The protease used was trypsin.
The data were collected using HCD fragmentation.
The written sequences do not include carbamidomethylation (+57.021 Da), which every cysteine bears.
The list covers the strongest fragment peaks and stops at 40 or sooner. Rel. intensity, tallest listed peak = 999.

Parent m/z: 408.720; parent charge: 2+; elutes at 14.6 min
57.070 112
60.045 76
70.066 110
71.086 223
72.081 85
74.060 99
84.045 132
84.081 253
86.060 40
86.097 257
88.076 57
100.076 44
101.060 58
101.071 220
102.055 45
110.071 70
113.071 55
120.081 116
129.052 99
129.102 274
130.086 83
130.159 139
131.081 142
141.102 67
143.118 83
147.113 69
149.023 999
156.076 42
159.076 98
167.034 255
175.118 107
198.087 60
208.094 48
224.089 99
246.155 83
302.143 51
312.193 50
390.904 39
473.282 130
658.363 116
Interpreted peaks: 60.045: immonium S, 84.045: immonium Q-NH3, 86.097: immonium L/I, 101.071: immonium Q, 131.081: a2, 159.076: b2, 175.118: y1, 198.087: b3-H2O, 246.155: y2, 473.282: y4, 658.363: y6
Assignment: ASGQNLAR, probability 70%; alternatively anything else, probability 30%
Observed mass: 815.425 Da